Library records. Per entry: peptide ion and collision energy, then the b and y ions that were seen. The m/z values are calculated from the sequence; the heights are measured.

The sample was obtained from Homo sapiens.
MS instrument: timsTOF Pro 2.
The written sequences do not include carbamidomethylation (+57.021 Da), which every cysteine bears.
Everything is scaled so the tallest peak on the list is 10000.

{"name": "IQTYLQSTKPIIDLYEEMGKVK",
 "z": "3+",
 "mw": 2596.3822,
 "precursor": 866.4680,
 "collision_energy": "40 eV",
 "peakList": [[242.150, 1100, "b2"], [246.181, 1000, "y2"], [343.198, 5698, "b3"], [374.276, 7402, "y3"], [431.298, 3601, "y4"], [492.247, 6802, "y8^2"], [506.261, 7002, "b4"], [548.789, 8101, "y9^2"], [562.338, 2700, "y5"], [619.345, 2500, "b5"], [662.844, 1100, "y11^2"], [691.381, 1300, "y6"], [767.913, 1000, "y13^2"], [820.423, 1000, "y7"], [831.960, 3601, "y14^2"], [926.000, 4399, "y16^2"], [935.483, 4600, "b8"], [983.487, 2900, "y8"], [990.030, 3101, "y17^2"], [1046.572, 10000, "y18^2"], [1096.571, 6401, "y9"], [1128.103, 1000, "y19^2"], [1178.627, 1100, "y20^2"], [1211.598, 1200, "y10"], [1324.682, 1200, "y11"], [1501.826, 4099, "b13"], [1534.819, 4199, "y13"]]}

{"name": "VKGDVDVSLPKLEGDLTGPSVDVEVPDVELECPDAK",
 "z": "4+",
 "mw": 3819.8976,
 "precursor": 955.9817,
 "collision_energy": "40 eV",
 "peakList": [[416.697, 7422, "y7^2"], [430.230, 1134, "y4"], [530.753, 4741, "y9^2"], [569.827, 7939, "b11^2"], [590.260, 4536, "y5"], [614.314, 5566, "b6"], [626.369, 3298, "b12^2"], [636.792, 10000, "y11^2"], [686.327, 4741, "y12^2"], [713.383, 3813, "b7"], [719.303, 2578, "y6"], [776.914, 5669, "b15^2"], [800.415, 6084, "b8"], [832.387, 1031, "y7"], [833.457, 7217, "b16^2"], [883.980, 5054, "b17^2"], [912.491, 2681, "b18^2"], [913.499, 2166, "b9"], [961.430, 4846, "y8"], [1004.534, 7734, "b20^2"], [1010.552, 2062, "b10"], [1054.068, 5361, "b21^2"], [1060.498, 4124, "y9"], [1111.581, 8247, "b22^2"], [1161.115, 1340, "b23^2"], [1175.525, 5259, "y10"], [1225.637, 7012, "b24^2"], [1272.578, 8867, "y11"], [1275.171, 4846, "b25^2"], [1371.646, 1031, "y12"], [1500.689, 1134, "y13"], [1552.822, 2681, "b15"]]}

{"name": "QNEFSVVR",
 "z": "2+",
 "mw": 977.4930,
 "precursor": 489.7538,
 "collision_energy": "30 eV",
 "peakList": [[274.187, 3948, "y2"], [372.151, 4343, "b3"], [373.256, 10000, "y3"], [460.288, 9077, "y4"], [519.220, 658, "b4"], [607.356, 7695, "y5"], [736.399, 4604, "y6"], [850.442, 2632, "y7"]]}

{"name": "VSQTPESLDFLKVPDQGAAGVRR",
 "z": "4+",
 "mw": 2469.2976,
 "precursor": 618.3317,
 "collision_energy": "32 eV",
 "peakList": [[407.736, 7305, "y8^2"], [416.214, 3044, "b4"], [513.267, 2347, "b5"], [513.776, 10000, "y10^2"], [563.310, 5044, "y11^2"], [627.357, 1044, "y12^2"], [683.899, 3479, "y13^2"], [757.434, 2869, "y14^2"], [814.464, 6089, "y8"], [814.947, 4087, "y15^2"], [915.005, 1218, "y17^2"], [992.505, 4521, "b19^2"], [1026.544, 1130, "y10"], [1028.053, 1130, "y19^2"]]}

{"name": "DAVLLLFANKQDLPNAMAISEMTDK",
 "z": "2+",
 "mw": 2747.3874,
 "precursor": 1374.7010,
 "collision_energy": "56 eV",
 "peakList": [[399.224, 10000, "b4"], [625.392, 1177, "b6"], [710.303, 980, "y6"], [843.497, 2255, "b8"], [1025.464, 1960, "y9"], [1213.694, 3823, "b11"], [1328.721, 3137, "b12"], [1441.805, 980, "b13"]]}

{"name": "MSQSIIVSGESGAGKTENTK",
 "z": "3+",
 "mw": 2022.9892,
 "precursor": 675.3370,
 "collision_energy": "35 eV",
 "peakList": [[347.138, 2000, "b3"], [362.203, 4570, "y3"], [434.170, 2229, "b4"], [453.238, 2114, "y9^2"], [491.246, 3542, "y4"], [547.254, 1257, "b5"], [561.275, 1315, "y11^2"], [589.786, 1600, "y12^2"], [592.294, 857, "y5"], [633.302, 10000, "y13^2"], [660.339, 571, "b6"], [682.836, 2343, "y14^2"], [739.378, 2285, "y15^2"], [777.410, 1600, "y7"], [795.920, 5200, "y16^2"], [839.436, 2457, "y17^2"], [905.469, 571, "y9"], [992.501, 629, "y10"], [1121.543, 2742, "y11"], [1178.565, 2571, "y12"], [1247.594, 571, "b13"], [1265.597, 1315, "y13"], [1364.665, 3542, "y14"], [1533.758, 1315, "b16"]]}

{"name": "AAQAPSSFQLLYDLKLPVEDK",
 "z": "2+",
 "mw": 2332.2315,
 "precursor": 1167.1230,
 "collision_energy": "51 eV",
 "peakList": [[342.177, 4370, "b4"], [391.182, 10000, "y3"], [439.230, 4077, "b5"], [490.251, 2427, "y4"], [526.262, 3301, "b6"], [587.304, 3787, "y5"], [613.294, 971, "b7"], [700.388, 4175, "y6"], [760.362, 3398, "b8"], [828.483, 4370, "y7"], [888.421, 971, "b9"], [941.567, 1068, "y8"], [1001.505, 2136, "b10"], [1056.594, 1262, "y9"], [1114.589, 971, "b11"], [1219.657, 1068, "y10"], [1332.741, 971, "y11"], [1392.679, 6797, "b13"], [1445.825, 971, "y12"], [1573.884, 971, "y13"]]}

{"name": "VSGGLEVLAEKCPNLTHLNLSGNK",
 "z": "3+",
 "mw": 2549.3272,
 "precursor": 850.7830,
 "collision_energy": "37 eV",
 "peakList": [[301.151, 2018, "b4"], [405.209, 6753, "y4"], [414.235, 10000, "b5"], [441.743, 3860, "y8^2"], [518.293, 6929, "y5"], [543.277, 2280, "b6"], [632.336, 877, "y6"], [642.346, 3508, "b7"], [654.357, 4648, "y12^2"], [727.869, 5703, "b14^2"], [734.372, 2632, "y13^2"], [745.420, 1053, "y7"], [755.430, 1140, "b8"], [798.420, 965, "y14^2"], [826.467, 2456, "b9"], [862.941, 965, "y15^2"], [882.479, 4124, "y8"], [898.460, 6577, "y16^2"], [955.002, 9473, "y17^2"], [955.509, 3333, "b10"], [983.527, 4648, "y9"], [1004.536, 6055, "y18^2"], [1069.057, 3420, "y19^2"], [1096.611, 2106, "y10"], [1125.599, 2456, "y20^2"], [1182.621, 2983, "y22^2"], [1226.137, 2720, "y23^2"], [1307.707, 1140, "y12"]]}

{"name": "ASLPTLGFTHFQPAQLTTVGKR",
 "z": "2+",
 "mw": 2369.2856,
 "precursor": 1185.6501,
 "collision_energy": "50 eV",
 "peakList": [[360.235, 4614, "y3"], [774.483, 4614, "y7"], [1025.542, 4614, "b10"], [1070.632, 10000, "y10"], [1198.690, 4231, "y11"], [1345.759, 4231, "y12"]]}

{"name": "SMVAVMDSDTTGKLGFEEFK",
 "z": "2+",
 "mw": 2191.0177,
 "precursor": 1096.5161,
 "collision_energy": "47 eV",
 "peakList": [[294.181, 10000, "y2"], [318.148, 8911, "b3"], [389.185, 9111, "b4"], [423.224, 2377, "y3"], [488.254, 8018, "b5"], [552.266, 5146, "y4"], [619.294, 4456, "b6"], [699.335, 2377, "y5"], [734.321, 1089, "b7"], [756.356, 8218, "y6"], [821.353, 2971, "b8"], [869.440, 1980, "y7"], [936.380, 4556, "b9"], [1054.557, 990, "y9"], [1155.604, 2079, "y10"], [1256.652, 2377, "y11"], [1323.592, 1188, "b13"], [1371.679, 2573, "y12"], [1458.711, 1089, "y13"], [1493.697, 990, "b15"], [1573.738, 1287, "y14"]]}